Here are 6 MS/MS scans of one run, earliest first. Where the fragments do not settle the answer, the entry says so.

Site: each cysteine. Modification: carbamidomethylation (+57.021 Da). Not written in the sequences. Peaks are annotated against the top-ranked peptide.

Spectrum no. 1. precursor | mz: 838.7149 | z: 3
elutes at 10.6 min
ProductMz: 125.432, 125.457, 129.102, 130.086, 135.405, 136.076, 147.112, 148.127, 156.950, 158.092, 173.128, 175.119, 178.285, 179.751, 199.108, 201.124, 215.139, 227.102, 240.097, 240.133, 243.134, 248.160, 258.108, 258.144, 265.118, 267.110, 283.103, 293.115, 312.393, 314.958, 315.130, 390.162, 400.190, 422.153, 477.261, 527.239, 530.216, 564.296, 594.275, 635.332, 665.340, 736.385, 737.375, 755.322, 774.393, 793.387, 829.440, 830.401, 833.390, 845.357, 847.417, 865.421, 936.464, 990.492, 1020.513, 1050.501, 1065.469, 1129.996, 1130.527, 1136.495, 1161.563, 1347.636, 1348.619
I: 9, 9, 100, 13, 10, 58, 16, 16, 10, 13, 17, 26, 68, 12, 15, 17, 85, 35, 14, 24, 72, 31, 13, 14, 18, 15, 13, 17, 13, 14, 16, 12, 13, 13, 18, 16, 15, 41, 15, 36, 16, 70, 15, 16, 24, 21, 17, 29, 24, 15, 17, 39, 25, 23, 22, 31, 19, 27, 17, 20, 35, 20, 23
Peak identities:
147.112 y1
248.160 y2
477.261 y4
564.296 y5
635.332 y6
736.385 y7
865.421 y8
936.464 y9
1050.501 y10
1136.495 y19++
243.134 b2
129.102 y1-H2O
130.086 y1-NH3
847.417 y8-H2O
215.139 a2
315.130 internal ENA
422.153 internal EYE
136.076 immonium Y
What it could be:
1. LEYEEHKQDYENAETASTQTK, confident
Precursor mass error: +1.4 ppm | Protein: G kinase-anchoring protein 1 (Gkap1, Q9JMB0) | Observed mass: 2513.123 Da

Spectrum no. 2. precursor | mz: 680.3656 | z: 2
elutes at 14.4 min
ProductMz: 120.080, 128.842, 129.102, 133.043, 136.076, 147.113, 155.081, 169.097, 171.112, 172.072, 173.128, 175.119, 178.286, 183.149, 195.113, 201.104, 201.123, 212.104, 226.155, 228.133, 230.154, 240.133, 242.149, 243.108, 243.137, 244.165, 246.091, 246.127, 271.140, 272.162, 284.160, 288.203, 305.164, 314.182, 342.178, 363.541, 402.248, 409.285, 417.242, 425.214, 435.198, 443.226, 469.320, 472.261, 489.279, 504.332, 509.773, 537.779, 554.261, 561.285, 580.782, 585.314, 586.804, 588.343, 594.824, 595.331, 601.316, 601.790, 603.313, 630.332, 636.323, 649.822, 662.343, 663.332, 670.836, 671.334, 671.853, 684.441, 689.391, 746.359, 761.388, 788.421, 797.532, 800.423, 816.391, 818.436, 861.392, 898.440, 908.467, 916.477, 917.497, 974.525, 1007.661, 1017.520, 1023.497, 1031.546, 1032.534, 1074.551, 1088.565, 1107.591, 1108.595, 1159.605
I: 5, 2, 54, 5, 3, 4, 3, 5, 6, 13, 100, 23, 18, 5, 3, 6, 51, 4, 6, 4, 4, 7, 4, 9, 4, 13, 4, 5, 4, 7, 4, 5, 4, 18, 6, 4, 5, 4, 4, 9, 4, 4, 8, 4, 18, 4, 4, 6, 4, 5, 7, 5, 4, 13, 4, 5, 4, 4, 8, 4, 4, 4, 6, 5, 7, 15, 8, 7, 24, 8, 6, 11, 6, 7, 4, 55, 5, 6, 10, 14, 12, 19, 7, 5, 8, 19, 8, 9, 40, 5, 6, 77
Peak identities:
175.119 y1
288.203 y2
402.248 y3
489.279 y4
588.343 y5
689.391 y6
818.436 y7
917.497 y8
974.525 y9
1031.546 y10
1088.565 y11
1159.605 y12
201.123 b2
272.162 b3
443.226 b6
671.334 b8
800.423 y7-H2O
425.214 b6-H2O
173.128 a2
244.165 a3
671.853 precursor-NH3++
171.112 internal VA
172.072 internal GGG
228.133 internal NL
243.108 internal AGGG
271.140 internal GGGV
What it could be:
1. TVAGGGVETVSNLR, confident
Precursor mass error: +0.9 ppm | Protein: Cytoplasmic dynein 2 heavy chain 1 (Dync2h1, Q45VK7) | Observed mass: 1358.717 Da

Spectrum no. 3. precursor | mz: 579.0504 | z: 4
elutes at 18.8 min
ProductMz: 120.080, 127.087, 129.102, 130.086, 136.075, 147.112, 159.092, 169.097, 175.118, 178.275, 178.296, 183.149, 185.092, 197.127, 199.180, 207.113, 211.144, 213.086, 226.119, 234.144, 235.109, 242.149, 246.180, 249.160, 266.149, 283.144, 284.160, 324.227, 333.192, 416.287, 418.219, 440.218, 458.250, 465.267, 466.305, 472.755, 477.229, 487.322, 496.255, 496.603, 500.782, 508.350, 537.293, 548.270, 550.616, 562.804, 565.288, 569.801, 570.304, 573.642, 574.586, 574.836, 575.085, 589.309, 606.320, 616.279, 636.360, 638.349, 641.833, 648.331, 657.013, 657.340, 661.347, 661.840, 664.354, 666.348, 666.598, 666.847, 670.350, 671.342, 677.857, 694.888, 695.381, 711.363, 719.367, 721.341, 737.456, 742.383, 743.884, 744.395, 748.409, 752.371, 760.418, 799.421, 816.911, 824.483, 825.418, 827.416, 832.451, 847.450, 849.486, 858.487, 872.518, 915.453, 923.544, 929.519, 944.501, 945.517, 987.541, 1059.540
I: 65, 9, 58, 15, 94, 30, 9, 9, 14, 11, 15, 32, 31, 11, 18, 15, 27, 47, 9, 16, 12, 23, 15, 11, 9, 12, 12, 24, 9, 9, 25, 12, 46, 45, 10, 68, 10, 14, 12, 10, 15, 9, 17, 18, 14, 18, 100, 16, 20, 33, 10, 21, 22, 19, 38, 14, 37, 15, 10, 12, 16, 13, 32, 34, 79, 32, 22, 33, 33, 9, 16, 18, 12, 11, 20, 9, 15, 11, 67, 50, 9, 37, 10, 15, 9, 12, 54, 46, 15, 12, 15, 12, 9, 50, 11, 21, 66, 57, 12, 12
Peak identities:
147.112 y1
246.180 y2
416.287 y4
487.322 y5
872.518 y9
987.541 y10
562.804 y11++
606.320 y12++
670.350 y13++
743.884 y14++
496.255 y14+++
825.418 y15++
550.616 y15+++
418.219 b4
565.288 b5
283.144 b5++
664.354 b6
827.416 b7
721.341 b12++
129.102 y1-H2O
130.086 y1-NH3
661.347 y13-H2O++
661.840 y13-NH3++
816.911 y15-NH3++
537.293 a5
636.360 a6
799.421 a7
242.149 internal AAV
120.080 immonium F
136.075 immonium Y
What it could be:
1. RGFGFVYFQSHDAADKAAVVK, confident
Precursor mass error: +1.0 ppm | Protein: Heterogeneous nuclear ribonucleoprotein A0 (Hnrnpa0, Q9CX86) | Observed mass: 2312.172 Da

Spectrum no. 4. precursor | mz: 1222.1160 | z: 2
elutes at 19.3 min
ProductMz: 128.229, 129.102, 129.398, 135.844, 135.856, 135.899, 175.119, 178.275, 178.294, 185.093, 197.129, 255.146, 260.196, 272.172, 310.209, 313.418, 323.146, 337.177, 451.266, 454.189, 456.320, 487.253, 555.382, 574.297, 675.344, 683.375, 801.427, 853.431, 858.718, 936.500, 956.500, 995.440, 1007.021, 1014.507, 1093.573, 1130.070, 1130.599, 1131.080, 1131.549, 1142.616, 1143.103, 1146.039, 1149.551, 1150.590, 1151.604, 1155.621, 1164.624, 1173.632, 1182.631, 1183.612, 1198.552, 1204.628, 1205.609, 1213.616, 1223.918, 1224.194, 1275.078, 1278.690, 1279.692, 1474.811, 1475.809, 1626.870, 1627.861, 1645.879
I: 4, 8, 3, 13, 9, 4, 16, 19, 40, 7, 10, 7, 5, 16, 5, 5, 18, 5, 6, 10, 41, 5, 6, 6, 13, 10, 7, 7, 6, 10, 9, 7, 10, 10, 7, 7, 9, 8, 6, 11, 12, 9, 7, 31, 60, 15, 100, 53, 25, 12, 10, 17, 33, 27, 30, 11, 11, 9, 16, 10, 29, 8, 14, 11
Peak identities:
260.196 y2
456.320 y4
555.382 y5
1645.879 y14
323.146 b3
454.189 b4
129.102 y1-H2O
1213.616 precursor-NH3++
What it could be:
1. GQHMSEQFSQVNCLNKVPVLK, probable
Precursor mass error: +1.1 ppm | Protein: Glutathione S-transferase theta-2 (Gstt2, Q61133) | Observed mass: 2442.217 Da

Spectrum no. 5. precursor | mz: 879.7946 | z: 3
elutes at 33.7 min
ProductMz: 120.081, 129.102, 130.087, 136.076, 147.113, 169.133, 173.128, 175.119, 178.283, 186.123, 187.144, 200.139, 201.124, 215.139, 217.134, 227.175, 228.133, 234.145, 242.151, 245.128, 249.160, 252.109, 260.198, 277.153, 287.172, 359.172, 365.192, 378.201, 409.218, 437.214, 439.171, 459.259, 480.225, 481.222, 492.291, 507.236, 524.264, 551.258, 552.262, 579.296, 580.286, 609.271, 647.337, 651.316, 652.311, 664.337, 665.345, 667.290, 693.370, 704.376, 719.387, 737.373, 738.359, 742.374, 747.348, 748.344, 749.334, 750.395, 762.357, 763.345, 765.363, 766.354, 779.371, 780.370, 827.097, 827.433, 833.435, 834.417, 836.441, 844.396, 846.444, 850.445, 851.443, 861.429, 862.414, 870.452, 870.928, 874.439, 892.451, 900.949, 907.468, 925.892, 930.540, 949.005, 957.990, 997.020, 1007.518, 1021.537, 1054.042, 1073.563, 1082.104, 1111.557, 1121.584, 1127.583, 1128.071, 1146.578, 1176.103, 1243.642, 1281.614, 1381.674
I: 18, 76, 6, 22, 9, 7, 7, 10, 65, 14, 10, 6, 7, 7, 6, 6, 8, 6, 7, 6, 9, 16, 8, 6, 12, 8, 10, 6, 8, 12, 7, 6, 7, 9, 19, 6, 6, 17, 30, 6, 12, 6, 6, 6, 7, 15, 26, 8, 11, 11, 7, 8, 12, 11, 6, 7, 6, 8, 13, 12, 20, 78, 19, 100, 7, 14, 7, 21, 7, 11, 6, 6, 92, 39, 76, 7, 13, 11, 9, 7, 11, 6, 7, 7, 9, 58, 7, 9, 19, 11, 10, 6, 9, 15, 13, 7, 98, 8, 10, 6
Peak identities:
175.119 y1
492.291 y4
997.020 y17++
1054.042 y18++
1127.583 y19++
1176.103 y20++
827.097 y21+++
287.172 b3
861.429 y7-NH3
1007.518 b18-NH3++
1121.584 b20-NH3++
359.172 internal PFN
120.081 immonium F
136.076 immonium Y
827.433 y21+++ isotope
What it could be:
1. TGKPFNPLLGETYELVRDDLGFR, probable
Precursor mass error: +0.8 ppm | Protein: Oxysterol-binding protein-related protein 1 (Osbpl1a, Q91XL9) | Observed mass: 2636.362 Da

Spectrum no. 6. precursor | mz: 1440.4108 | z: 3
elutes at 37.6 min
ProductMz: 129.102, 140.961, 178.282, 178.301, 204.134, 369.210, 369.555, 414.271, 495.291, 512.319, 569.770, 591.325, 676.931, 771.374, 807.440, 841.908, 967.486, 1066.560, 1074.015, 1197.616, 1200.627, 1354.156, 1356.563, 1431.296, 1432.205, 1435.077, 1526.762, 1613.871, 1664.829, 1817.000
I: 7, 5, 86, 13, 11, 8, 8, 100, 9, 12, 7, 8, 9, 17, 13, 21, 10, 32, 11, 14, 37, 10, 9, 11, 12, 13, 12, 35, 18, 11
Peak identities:
204.134 y2
414.271 y4
1613.871 y15
807.440 y15++
771.374 b7
967.486 b9
1066.560 b10
1197.616 b11
841.908 b15++
1074.015 b19++
129.102 y1-H2O
1432.205 y26-NH3++
1664.829 b15-H2O
What it could be:
1. SAIRDNNPVVMLENELMYGVAFELPAEAQSKDFLIPIGK, possible
Observed mass: 4318.211 Da

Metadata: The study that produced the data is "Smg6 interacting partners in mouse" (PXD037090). The sample was prepared from Mus musculus. Experimental condition: material: chromatoid body from testis; genotype: Smg6 germ-cell conditional knockout (Ngn3-Cre); extract: DDX4 immunoprecipitation (chromatoid body isolation). Protease: trypsin. Instrument: LTQ Orbitrap Elite; fragmentation: HCD.